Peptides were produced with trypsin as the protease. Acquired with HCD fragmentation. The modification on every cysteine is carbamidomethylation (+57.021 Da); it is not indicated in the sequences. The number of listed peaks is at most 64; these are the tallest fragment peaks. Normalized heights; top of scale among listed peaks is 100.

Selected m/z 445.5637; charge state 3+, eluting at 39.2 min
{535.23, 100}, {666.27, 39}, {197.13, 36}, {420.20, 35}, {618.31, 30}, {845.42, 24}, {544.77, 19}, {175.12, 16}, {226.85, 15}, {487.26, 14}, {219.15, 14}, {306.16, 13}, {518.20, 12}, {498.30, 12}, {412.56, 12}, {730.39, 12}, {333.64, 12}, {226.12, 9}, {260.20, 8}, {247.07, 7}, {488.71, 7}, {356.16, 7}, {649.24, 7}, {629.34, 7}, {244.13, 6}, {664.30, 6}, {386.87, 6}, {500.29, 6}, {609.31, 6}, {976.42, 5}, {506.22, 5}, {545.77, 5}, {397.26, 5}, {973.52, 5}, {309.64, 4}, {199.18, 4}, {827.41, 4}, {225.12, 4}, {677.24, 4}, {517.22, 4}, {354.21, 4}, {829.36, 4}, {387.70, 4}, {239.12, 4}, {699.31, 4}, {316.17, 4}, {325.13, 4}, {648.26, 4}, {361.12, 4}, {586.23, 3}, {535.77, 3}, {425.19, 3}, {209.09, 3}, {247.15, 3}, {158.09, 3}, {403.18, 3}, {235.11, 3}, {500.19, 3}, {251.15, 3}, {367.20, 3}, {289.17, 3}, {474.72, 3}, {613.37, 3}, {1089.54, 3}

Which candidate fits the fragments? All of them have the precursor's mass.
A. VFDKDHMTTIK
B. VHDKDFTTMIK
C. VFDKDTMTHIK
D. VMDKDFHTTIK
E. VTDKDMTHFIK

Option C: VFDKDTMTHIK. Matched b and y ions by option: 8 for A, 2 for B, 11 for C, 2 for D and 2 for E.

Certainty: 0.99
Ion assignments:
260.20	y2 +IK
397.26	y3 +H
498.30	y4 +T
629.34	y5 +M
730.39	y6 +T
845.42	y7 +D
973.52	y8 +K
487.26	y8²⁺
544.77	y9²⁺ +D
618.31	y10²⁺ +F
247.15	b2 +VF
827.41	y7-H2O
535.77	y9-H2O²⁺
609.31	y10-H2O²⁺
219.15	a2
506.22	internal-FDKD